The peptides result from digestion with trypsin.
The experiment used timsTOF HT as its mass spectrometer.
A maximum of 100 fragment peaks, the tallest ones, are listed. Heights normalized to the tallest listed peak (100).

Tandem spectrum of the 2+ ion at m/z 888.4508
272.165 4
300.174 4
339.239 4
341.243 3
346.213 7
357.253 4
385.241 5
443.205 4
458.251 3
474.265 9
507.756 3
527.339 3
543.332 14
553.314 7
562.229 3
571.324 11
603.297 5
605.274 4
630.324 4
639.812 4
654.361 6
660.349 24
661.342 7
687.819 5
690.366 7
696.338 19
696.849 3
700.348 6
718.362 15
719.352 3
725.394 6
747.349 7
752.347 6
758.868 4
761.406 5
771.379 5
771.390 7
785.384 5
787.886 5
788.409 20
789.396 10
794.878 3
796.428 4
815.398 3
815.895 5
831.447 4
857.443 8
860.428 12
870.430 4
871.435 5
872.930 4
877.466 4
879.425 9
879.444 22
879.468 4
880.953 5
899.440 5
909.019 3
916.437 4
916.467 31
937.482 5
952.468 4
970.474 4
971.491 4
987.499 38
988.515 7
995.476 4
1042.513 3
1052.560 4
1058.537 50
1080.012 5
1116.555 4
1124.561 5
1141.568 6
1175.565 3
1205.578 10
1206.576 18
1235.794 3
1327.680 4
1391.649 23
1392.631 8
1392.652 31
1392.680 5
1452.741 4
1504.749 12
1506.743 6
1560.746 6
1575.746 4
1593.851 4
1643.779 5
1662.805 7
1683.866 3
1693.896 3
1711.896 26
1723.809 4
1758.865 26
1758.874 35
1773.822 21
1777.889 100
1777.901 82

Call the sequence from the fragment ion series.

The precursor appears at m/z 888.4508 with charge 2+; its neutral mass is 1774.887 Da.

y series, read from the C-terminus, beginning at water plus a proton (19.018):
y? 346.213: +327.195 = a stretch of undetermined residues
y? 474.265: +128.052 = Q
y? 660.349: +186.084 = W
y? 788.409: +128.060 = Q
y? 916.467: +128.058 = Q
y? 987.499: +71.032 = A
y? 1058.537: +71.038 = A
y? 1205.578: +147.041 = M(+15.99)
y? 1391.649: +186.071 = W
y? 1504.749: +113.100 = L/I
y? 1662.805: +158.056 = a gap (could be A + S, or G + T, in either order)
What is left from the last y ion to MH+: 113.09 = L/I

In the b series, reading runs from the N-terminus and begins at a proton (1.007):
b? 272.165: +271.158 = a stretch of undetermined residues
b? 385.241: +113.076 = L/I
b? 571.324: +186.083 = W
b? 718.362: +147.038 = M(+15.99)
b? 789.396: +71.034 = A
b? 860.428: +71.032 = A
b? 1116.555: +256.127 = tentatively Q + Q

Putting the steps together: L<gap 158.056>LWM(ox)AAQQWQ<gap 327.195>. This is not a full sequence. Mass does not tell L from I, so L stands for either.

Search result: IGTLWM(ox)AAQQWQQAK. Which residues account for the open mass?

158.056 Da is GT, whose residues add up to 158.069.
327.195 Da is QAK, whose residues add up to 327.191.
Whole peptide: calculated 1774.882 Da, measured 1774.887.

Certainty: 99%
Fragment assignments:
346.213	y3
474.265	y4
660.349	y5
788.409	y6
916.467	y7
987.499	y8
1058.537	y9
1205.578	y10
603.297	y10(2+)
1391.649	y11
696.338	y11(2+)
1504.749	y12
1662.805	y14
272.165	b3
385.241	b4
571.324	b5
718.362	b6
789.396	b7
860.428	b8
1116.555	b10
771.379	y6-17
899.440	y7-17
687.819	y11-17(2+)
794.878	y13-17(2+)
553.314	b5-18
654.361	b6-64
700.348	b6-18
771.390	b7-18
970.474	b9-18
1052.560	b10-64
357.253	a4
543.332	a5
690.366	a6
761.406	a7
879.444	precursor-18(2+)
443.205	int QQW
1392.652	y11 isotope